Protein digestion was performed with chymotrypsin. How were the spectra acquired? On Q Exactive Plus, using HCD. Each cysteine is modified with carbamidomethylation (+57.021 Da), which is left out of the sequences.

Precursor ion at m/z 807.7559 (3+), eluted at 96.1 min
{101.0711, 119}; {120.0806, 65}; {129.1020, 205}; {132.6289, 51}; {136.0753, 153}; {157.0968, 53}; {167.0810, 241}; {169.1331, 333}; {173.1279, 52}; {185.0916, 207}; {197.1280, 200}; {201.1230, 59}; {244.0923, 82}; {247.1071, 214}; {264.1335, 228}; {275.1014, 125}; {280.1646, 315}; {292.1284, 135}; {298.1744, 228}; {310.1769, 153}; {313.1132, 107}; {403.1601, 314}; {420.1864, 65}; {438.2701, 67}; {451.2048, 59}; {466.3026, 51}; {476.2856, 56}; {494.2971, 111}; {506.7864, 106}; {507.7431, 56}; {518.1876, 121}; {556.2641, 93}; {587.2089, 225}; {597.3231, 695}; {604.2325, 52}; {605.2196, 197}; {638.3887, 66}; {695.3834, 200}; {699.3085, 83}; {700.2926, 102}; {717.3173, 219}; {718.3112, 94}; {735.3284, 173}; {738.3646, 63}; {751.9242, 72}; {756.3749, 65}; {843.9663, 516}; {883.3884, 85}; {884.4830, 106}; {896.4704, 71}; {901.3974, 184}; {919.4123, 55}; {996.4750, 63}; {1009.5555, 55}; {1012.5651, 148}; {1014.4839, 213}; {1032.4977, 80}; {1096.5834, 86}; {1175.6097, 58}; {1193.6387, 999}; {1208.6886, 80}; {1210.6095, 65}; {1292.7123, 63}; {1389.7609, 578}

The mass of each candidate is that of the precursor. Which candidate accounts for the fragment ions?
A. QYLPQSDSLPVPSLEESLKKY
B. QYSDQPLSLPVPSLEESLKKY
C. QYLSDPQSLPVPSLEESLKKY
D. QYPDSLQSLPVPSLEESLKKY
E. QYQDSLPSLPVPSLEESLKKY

E (QYQDSLPSLPVPSLEESLKKY).

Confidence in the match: 99%
Matched peaks:
ion	m/z
a1	101.0711
immonium Y	136.0753
int. PS-28	157.0968
int. PS-18	167.0810
int. PV-28	169.1331
int. SL-28	173.1279
int. PS	185.0916
int. PV	197.1280
int. SL	201.1230
int. QD	244.0923
a2	264.1335
b2-17	275.1014
int. SLP-18	280.1646
b2	292.1284
int. SLP	298.1744
y2	310.1769
b3-17	403.1601
b3	420.1864
y3	438.2701
int. PSLPV	494.2971
b4-17	518.1876
int. PSLEE	556.2641
y10^2	597.3231
b5-18	604.2325
b5-17	605.2196
y5	638.3887
y12^2	695.3834
b6-18	717.3173
b6	735.3284
y13^2	751.9242
y15^2	843.9663
y7	896.4704
b8-18	901.3974
b8	919.4123
y8	1009.5555
b9-18	1014.4839
b9	1032.4977
y9	1096.5834
y10	1193.6387
b11-18	1210.6095
y11	1292.7123
y12	1389.7609